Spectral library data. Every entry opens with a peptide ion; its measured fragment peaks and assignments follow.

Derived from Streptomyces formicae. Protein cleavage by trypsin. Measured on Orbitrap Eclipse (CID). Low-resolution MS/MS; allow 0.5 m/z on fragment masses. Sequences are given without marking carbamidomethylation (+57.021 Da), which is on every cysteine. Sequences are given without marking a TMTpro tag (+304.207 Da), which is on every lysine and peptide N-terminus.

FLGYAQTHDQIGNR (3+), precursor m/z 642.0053
346.16 23 y3
420.25 27 y7^2
451.24 32
452.28 19
460.69 16
470.69 22 y8^2
471.15 15
517.27 30
526.28 16
543.40 22 b7^2
552.79 23
570.37 34 y10^2
575.68 32
587.32 52 y5
589.04 30
589.64 31
593.39 16
597.96 21
602.81 18 b8-18^2
606.14 16
606.62 50
606.97 100
607.40 85
611.85 18 b8^2
612.34 17
615.20 17
615.62 76
616.04 67
620.36 41
621.13 30
621.54 46
622.38 73 b3
624.28 66
630.22 69
630.69 54
631.18 31
632.81 62
633.35 43
636.45 17
669.31 38 b9^2
669.92 22
702.31 69 y6
703.48 28 y6 13C
716.41 17
733.36 32 b10^2
733.87 28
785.48 63 b4
789.87 29
790.36 31 b11^2
839.40 69 y7
840.45 22 y7 13C
856.56 45 b5
875.48 16 b13^2
875.96 16
882.46 22
883.29 16
883.87 17
884.43 43
884.99 38
885.43 29
886.10 15
940.46 44 y8
984.58 29 b6
1085.55 25 b7
Assignment confidence: near certain

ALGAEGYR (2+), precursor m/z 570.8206
175.10 4 y1
206.03 1
230.15 3
305.28 2
321.21 3 y2-17
348.32 3 a1
360.17 2
373.61 1
376.24 13 b1
378.13 6 y3-17
395.20 52 y3
396.17 1 y3 13C
402.22 1
489.35 9 b2
504.30 1
507.13 2
517.73 1
524.16 1
528.69 1
530.66 5
531.84 1
534.91 1
535.59 2
539.91 1
540.70 1
544.51 3
546.42 6 b3
549.81 8
553.20 2
561.83 29 p-18^2
595.47 1
602.37 1
617.45 12 b4
652.33 8 y6
706.08 1
718.51 3 a5
746.49 69 b5
765.41 16 y7
766.39 1 y7 13C
803.47 22 b6
836.34 3
908.41 1
909.38 1
911.52 16
938.54 4 a7
966.52 15 b7
967.57 3 b7 13C
968.47 1
979.50 9
980.48 21
981.49 13
982.50 17
983.54 24
984.08 1
984.56 87
985.55 100
986.56 17
987.34 1
1008.48 1
1010.45 2
1011.37 1
1012.49 4
1013.56 5
Assignment confidence: near certain

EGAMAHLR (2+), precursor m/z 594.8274
175.06 4 y1
355.02 9
356.09 5
357.06 18
425.29 3 y3
434.23 14 b1
437.20 4
451.21 21 b6^2
496.23 3 y4
507.79 10 b7^2
516.76 4
522.29 3
524.42 4
524.95 100
542.19 5
549.00 2
552.76 3
554.15 3
556.26 3
558.87 6
559.20 2
559.94 75
562.29 3 b3
562.71 3
563.67 4
564.87 22
568.47 18
569.38 2
571.91 3
572.44 5
572.86 4
573.78 6
576.75 22
577.36 7
579.14 4
579.71 4
583.14 3
583.71 3
585.78 24
586.27 58 p-18^2
586.90 4
588.72 4
607.52 3
612.73 5
693.38 3 b4
755.42 23 y7
764.38 14 b5
814.03 2
884.42 3
901.43 9 b6
957.46 4
959.51 10
1014.53 20 b7
1027.52 5
1028.50 47
1029.51 14
1030.56 14
1031.54 48
1032.53 35
1033.57 36
1034.54 24
1058.49 3
1059.55 3
1062.52 2
Assignment confidence: near certain

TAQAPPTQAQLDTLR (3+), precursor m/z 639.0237
303.24 3
338.64 5
387.21 7
387.69 1
389.20 3 y3
406.18 3 b1
424.22 2
451.26 2
477.31 4 b2
486.33 1
504.28 7 y4
522.47 2
541.30 3 b8-18^2
550.35 3 b8^2
576.79 1
577.22 1
585.89 14 b9^2
586.43 5
586.82 2
603.12 2
604.03 52
605.45 13 b3
606.39 2 b3 13C
611.55 53 y11-18^2
612.71 13
617.40 5 y5
618.32 4
620.37 100 y11^2
620.94 46
623.26 1
627.00 3
627.40 5
629.84 1
646.89 2 y12-18^2
655.92 6 y12^2
656.41 2
675.42 5
675.97 2
676.40 89 b4
677.38 15 b4 13C
697.38 1
706.48 9 b11^2
707.09 1
714.34 1
745.45 7 y6
746.43 2 y6 13C
763.92 1
814.40 2 b13^2
814.86 2
816.52 8 y7
817.26 1
817.64 2
862.00 3 b14-18^2
862.39 1
871.34 1
944.64 2
971.61 1
1124.62 2 y10-18
1125.57 2 y10-18 13C
1142.63 6 y10
1143.63 2 y10 13C
1221.66 3 y11-18
1239.68 4 y11
1240.70 2 y11 13C
Assignment confidence: near certain